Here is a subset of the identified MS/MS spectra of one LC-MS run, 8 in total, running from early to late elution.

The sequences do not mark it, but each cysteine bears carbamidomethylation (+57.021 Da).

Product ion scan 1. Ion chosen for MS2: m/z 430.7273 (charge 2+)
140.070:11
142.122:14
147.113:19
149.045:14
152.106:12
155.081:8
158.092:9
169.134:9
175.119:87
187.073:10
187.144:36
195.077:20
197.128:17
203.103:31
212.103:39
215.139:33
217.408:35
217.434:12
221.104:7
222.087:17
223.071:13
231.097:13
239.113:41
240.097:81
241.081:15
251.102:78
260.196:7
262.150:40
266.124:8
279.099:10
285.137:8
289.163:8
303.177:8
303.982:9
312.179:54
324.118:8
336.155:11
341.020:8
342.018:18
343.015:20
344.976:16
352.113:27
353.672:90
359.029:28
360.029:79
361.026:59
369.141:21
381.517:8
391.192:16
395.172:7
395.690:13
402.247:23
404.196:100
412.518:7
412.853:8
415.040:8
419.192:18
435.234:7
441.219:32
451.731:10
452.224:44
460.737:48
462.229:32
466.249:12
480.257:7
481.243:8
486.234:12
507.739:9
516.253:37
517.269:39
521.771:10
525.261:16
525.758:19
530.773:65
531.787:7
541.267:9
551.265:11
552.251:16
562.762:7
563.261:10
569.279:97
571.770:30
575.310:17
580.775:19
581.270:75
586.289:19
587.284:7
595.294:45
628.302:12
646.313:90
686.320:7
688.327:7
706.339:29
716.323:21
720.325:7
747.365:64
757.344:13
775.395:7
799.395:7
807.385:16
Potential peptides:
#1 LTEDVQR | near certain, 99%
Marked peaks:
* 175.119 = y1
* 303.177 = y2
* 402.247 = y3
* 517.269 = y4
* 646.313 = y5
* 747.365 = y6
* 215.139 = b2
* 158.092 = y1-NH3
* 628.302 = y5-H2O
* 197.128 = b2-H2O
* 187.144 = a2
Another precursor seems to contribute: TEERAELAESR (3+), giving b2 231.097, y2 262.150, y3 391.192, y4 462.229, y5 575.310, b6 716.323, y7 775.395

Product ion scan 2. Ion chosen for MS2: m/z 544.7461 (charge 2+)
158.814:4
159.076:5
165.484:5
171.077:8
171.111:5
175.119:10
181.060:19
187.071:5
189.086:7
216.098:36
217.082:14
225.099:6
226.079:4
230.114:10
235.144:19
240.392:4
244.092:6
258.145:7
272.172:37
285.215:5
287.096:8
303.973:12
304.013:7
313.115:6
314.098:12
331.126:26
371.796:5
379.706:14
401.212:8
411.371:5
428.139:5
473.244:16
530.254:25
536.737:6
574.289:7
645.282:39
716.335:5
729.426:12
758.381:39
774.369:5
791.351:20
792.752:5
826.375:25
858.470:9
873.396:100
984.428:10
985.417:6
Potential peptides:
#1 SQDLDEEPR | near certain, 99%
Marked peaks:
* 175.119 = y1
* 272.172 = y2
* 401.212 = y3
* 530.254 = y4
* 645.282 = y5
* 758.381 = y6
* 873.396 = y7
* 216.098 = b2
* 331.126 = b3
* 984.428 = y8-NH3
* 313.115 = b3-H2O
* 314.098 = b3-NH3
* 244.092 = int. QD

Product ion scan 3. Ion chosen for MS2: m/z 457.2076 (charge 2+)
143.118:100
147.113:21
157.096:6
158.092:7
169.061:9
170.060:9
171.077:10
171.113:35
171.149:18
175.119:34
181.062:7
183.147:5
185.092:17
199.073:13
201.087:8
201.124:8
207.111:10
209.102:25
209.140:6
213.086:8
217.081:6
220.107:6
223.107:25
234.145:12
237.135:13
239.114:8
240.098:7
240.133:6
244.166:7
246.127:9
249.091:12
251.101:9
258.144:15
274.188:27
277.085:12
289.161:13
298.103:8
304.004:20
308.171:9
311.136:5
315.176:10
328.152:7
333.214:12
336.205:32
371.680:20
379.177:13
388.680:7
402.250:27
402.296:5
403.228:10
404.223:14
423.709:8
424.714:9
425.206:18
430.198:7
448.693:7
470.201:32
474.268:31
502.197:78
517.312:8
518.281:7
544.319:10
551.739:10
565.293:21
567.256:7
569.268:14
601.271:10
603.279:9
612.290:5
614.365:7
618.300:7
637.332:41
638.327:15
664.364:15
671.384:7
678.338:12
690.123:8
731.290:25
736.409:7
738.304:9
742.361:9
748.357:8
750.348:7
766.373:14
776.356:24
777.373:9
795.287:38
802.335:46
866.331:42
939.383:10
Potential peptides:
#1 M(+15.99)EYAEVR | very likely, 90%
Marked peaks:
* 175.119 = y1
* 274.188 = y2
* 403.228 = y3
* 474.268 = y4
* 637.332 = y5
* 766.373 = y6
* 277.085 = b2
* 158.092 = y1-NH3
* 748.357 = y6-H2O
* 213.086 = b2-CH4SO
* 249.091 = a2
* 425.206 = precursor-CH4SO 2+
* 448.693 = precursor-NH3 2+

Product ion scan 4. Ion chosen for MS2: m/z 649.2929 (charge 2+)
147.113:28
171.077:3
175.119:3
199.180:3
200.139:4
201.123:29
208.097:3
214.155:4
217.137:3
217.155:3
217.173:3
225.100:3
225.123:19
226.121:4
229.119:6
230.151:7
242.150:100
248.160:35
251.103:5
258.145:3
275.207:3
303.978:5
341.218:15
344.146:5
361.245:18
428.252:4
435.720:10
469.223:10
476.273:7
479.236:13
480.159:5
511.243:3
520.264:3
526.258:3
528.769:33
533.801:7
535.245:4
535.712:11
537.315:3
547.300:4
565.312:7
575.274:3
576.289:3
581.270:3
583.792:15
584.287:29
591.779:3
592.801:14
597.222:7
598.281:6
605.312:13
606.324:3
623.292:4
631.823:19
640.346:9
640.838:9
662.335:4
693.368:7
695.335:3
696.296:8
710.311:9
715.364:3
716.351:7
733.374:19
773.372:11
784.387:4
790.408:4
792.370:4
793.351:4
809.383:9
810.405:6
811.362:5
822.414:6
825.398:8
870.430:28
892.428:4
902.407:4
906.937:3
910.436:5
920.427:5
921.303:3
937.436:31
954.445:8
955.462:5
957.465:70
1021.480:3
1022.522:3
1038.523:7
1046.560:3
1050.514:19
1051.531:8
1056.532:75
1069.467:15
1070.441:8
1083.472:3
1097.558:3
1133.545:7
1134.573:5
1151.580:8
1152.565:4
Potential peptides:
#1 DLDEYEEEKK | very likely, 90%
Marked peaks:
* 147.113 = y1
* 275.207 = y2
* 662.335 = y5
* 825.398 = y6
* 954.445 = y7
* 1069.467 = y8
* 591.779 = y9 2+
* 229.119 = b2
* 344.146 = b3
* 201.123 = a2
Another precursor seems to contribute: LQVSHQEDITK (2+), giving b2 242.150, y2 248.160, b3 341.218, y3 361.245, b4 428.252, y4 476.273, b5 565.312, y5 605.312, b6 693.368, y6 733.374, b7 822.414, y7 870.430, b8 937.436, y8 957.465, b9 1050.514, y9 1056.532

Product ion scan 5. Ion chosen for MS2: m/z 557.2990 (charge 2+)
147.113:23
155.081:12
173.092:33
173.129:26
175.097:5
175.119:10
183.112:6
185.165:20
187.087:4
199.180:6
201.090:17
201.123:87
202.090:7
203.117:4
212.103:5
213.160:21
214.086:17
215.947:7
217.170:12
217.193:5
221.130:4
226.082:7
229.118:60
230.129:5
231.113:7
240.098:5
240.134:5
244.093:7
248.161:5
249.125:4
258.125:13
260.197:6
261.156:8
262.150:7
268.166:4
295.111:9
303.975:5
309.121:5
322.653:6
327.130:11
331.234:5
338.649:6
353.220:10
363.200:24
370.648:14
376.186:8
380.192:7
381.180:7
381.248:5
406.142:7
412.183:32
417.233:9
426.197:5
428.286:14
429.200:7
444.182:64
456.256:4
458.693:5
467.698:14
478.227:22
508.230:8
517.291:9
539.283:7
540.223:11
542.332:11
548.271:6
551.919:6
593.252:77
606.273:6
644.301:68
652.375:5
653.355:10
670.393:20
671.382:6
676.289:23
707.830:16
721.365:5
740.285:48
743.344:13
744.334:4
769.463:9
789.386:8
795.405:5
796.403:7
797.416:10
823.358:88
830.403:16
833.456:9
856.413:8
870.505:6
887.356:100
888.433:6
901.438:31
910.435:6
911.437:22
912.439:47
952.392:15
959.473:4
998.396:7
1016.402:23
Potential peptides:
#1 ENTVQNPALK | very likely, 90%
Marked peaks:
* 147.113 = y1
* 260.197 = y2
* 331.234 = y3
* 428.286 = y4
* 542.332 = y5
* 670.393 = y6
* 769.463 = y7
* 870.505 = y8
* 244.093 = b2
* 653.355 = y6-NH3
* 226.082 = b2-H2O
* 327.130 = b3-H2O
* 426.197 = b4-H2O
Another precursor seems to contribute: VEFM(+15.99)DDTSR (2+), giving y1 175.119, b2 229.118, y2 262.150, y3 363.200, b3 376.186, y4 478.227, y5 593.252, y6 740.285, y7 887.356, y8 1016.402

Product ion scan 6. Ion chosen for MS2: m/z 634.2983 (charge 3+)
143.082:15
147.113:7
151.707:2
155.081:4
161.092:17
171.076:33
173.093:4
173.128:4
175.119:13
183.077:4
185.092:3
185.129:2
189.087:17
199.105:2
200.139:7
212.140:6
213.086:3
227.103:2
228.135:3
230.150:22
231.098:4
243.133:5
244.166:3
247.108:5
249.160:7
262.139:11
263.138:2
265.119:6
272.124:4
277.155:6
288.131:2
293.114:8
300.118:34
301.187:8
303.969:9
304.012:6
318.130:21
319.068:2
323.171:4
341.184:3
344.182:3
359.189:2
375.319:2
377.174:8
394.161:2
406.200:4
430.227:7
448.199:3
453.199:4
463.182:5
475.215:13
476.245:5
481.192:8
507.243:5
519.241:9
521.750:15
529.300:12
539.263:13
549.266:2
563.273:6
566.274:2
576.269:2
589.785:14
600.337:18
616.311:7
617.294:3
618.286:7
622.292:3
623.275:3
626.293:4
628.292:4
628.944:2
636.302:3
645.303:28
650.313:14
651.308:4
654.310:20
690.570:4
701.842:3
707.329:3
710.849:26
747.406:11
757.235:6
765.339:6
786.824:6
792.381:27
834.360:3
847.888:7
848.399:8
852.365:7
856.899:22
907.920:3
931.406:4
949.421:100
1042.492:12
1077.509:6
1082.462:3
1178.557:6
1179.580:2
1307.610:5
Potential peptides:
#1 STEYIETKPSDSSVSDR | near certain, 99%
Marked peaks:
* 175.119 = y1
* 377.174 = y3
* 476.245 = y4
* 563.273 = y5
* 650.313 = y6
* 765.339 = y7
* 852.365 = y8
* 949.421 = y9
* 475.215 = y9 2+
* 1077.509 = y10
* 539.263 = y10 2+
* 1178.557 = y11
* 589.785 = y11 2+
* 1307.610 = y12
* 654.310 = y12 2+
* 710.849 = y13 2+
* 792.381 = y14 2+
* 856.899 = y15 2+
* 189.087 = b2
* 318.130 = b3
* 481.192 = b4
* 626.293 = b11 2+
* 834.360 = y8-H2O
* 931.406 = y9-H2O
* 645.303 = y12-H2O 2+
* 701.842 = y13-H2O 2+
* 847.888 = y15-H2O 2+
* 848.399 = y15-NH3 2+
* 171.076 = b2-H2O
* 300.118 = b3-H2O
* 463.182 = b4-H2O
* 576.269 = b5-H2O
* 617.294 = b11-H2O 2+
* 161.092 = a2
* 453.199 = a4
* 628.292 = precursor-H2O 3+
* 185.092 = int. PS
* 212.140 = int. TK-H2O
* 213.086 = int. TE-H2O
* 230.150 = int. TK
* 231.098 = int. TE
* 243.133 = int. IE
* 249.160 = int. YI-CO
* 265.119 = int. EY-CO
* 277.155 = int. YI
* 293.114 = int. EY
* 344.182 = int. IET
* 394.161 = int. TEY
* 406.200 = int. EYI
* 507.243 = int. TEYI

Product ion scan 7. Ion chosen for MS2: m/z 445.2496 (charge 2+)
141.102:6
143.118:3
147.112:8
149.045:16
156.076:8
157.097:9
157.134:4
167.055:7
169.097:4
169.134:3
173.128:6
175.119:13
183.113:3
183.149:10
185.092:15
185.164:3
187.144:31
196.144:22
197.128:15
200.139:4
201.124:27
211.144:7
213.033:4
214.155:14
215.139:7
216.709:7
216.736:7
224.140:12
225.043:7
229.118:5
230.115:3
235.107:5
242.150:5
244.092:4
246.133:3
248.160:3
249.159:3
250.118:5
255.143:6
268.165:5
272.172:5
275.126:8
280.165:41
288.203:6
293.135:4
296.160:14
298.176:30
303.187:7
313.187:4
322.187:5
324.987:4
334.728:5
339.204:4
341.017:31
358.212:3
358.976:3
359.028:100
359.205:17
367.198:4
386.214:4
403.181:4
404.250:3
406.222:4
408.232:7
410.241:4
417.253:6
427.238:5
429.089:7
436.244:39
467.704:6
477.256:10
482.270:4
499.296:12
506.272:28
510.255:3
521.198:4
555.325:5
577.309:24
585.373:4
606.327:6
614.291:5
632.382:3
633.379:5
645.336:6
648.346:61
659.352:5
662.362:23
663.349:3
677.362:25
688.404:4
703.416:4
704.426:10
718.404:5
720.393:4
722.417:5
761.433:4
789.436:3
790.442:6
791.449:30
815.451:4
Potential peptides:
#1 QLAAFSPR | near certain, 99%
Marked peaks:
* 175.119 = y1
* 272.172 = y2
* 359.205 = y3
* 506.272 = y4
* 577.309 = y5
* 648.346 = y6
* 761.433 = y7
* 242.150 = b2
* 313.187 = b3
* 255.143 = y2-NH3
* 224.140 = b2-H2O
* 296.160 = b3-NH3
* 367.198 = b4-NH3
* 214.155 = a2
* 436.244 = precursor-H2O 2+

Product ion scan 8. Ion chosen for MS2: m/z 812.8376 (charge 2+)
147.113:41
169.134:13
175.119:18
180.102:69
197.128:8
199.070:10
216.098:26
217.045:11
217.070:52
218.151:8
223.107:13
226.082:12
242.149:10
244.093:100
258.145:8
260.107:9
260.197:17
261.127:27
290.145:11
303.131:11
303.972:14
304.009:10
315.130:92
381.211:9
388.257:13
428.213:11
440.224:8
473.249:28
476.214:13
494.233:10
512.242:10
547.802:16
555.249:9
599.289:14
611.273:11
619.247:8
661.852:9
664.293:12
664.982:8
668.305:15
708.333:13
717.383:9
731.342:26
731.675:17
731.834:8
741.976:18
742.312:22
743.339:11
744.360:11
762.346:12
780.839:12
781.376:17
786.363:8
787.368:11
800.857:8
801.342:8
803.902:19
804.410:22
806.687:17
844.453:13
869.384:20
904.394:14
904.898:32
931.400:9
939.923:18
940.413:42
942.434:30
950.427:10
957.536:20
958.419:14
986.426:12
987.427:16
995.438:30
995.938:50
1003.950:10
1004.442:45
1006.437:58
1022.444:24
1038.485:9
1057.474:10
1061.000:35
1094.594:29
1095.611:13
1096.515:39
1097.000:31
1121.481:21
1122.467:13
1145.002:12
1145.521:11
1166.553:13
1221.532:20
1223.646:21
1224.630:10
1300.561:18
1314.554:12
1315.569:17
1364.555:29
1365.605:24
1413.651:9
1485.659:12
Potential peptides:
#1 LM(+15.99)NEDPM(+15.99)YSMYAK | very likely, 90%
Marked peaks:
* 147.113 = y1
* 218.151 = y2
* 381.211 = y3
* 599.289 = y5
* 762.346 = y6
* 1006.437 = y8
* 1121.481 = y9
* 1364.555 = y11
* 261.127 = b2
* 619.247 = b5
* 1057.474 = y9-CH4SO
* 1300.561 = y11-CH4SO
* 197.128 = b2-CH4SO
* 780.839 = precursor-CH4SO 2+
Another precursor seems to contribute: SSQVEHLQQEAGALK (2+), giving y2 260.197, b3 303.131, y4 388.257, b6 668.305, y8 844.453, y9 957.536, y10 1094.594, b10 1166.553, y11 1223.646

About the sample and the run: Material from Bos taurus was analysed. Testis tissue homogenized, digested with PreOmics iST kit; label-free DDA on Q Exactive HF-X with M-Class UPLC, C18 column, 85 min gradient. Recorded for this sample: material: testes parenchyma. The digestion used trypsin. Fragmentation type: HCD.